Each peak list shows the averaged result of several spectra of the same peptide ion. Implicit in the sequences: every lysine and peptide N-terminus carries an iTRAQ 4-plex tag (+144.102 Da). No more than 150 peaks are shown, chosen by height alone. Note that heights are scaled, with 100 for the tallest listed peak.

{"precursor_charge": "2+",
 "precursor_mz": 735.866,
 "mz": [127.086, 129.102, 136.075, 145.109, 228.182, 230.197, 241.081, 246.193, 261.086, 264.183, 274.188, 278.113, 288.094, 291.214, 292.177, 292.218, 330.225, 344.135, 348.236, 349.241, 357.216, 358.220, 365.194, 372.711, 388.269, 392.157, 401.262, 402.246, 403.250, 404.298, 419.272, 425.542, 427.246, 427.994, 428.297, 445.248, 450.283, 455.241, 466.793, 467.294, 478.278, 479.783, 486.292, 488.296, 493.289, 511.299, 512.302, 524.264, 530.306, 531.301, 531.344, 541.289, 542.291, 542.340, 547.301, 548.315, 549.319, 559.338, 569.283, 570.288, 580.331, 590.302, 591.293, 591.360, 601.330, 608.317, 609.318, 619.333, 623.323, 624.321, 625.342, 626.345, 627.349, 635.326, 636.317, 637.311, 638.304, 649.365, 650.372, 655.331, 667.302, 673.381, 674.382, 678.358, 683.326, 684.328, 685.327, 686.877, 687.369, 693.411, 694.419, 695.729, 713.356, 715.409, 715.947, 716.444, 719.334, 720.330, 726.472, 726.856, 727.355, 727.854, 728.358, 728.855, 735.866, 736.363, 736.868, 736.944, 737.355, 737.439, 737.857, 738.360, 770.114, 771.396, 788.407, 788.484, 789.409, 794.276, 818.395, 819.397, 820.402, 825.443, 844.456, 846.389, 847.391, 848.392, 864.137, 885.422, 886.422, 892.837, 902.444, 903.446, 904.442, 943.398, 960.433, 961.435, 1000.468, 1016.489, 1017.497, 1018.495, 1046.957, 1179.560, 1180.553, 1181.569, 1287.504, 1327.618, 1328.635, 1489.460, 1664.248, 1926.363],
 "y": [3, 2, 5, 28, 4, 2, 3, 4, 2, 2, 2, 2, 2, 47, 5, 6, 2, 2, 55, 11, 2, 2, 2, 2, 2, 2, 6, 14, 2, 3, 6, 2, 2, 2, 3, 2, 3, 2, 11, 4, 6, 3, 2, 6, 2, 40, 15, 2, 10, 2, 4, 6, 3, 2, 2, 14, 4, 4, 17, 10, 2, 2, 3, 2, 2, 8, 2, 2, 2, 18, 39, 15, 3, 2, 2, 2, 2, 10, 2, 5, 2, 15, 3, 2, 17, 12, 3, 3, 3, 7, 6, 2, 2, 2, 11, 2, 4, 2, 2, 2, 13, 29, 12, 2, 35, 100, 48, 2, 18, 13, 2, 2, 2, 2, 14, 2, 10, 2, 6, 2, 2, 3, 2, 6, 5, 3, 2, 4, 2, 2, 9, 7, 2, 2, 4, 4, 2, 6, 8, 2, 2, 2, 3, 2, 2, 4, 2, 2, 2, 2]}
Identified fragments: 136.08 Imm-Y; 145.11 whole tag; 264.18 a1; 274.19 y1-NH3; 278.11 YN internal; 291.21 y1; 292.18 b1; 292.22 y1 isotope; 330.23 y2-H2O; 348.24 y2; 349.24 y2 isotope; 392.16 YNN internal; 427.25 a2; 455.24 b2; 493.29 y3-H2O; 511.30 y3; 512.30 y3 isotope; 541.29 a3; 542.29 a3 isotope; 569.28 b3; 570.29 b3 isotope; 608.32 y4-NH3; 609.32 y4-NH3 isotope; 625.34 y4; 626.35 y4 isotope; 627.35 y4 2nd isotope; 655.33 a4; 683.33 b4; 684.33 b4 isotope; 685.33 b4 2nd isotope; 726.86 parent-H2O++; 727.36 parent-NH3++; 735.87 parent++; 788.41 y5; 789.41 y5 isotope; 818.40 a5; 819.40 a5 isotope; 846.39 b5; 847.39 b5 isotope; 848.39 b5 2nd isotope; 885.42 y6-NH3; 886.42 y6-NH3 isotope; 902.44 y6; 903.45 y6 isotope; 904.44 y6 2nd isotope; 943.40 b6-NH3; 960.43 b6; 961.44 b6 isotope; 1016.49 y7; 1179.56 y8
Interpretation: FYNNYNYGK - 0.99
Modified residues: only the fixed ones
Explained intensity: 48%
From protein: Protein DOP1 homolog PFC0245c (PFC0245c, O97239)
Organism: Plasmodium falciparum
Residues whose order the peaks leave open: none

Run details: The sample was prepared from Plasmodium falciparum. Fragmented by HCD.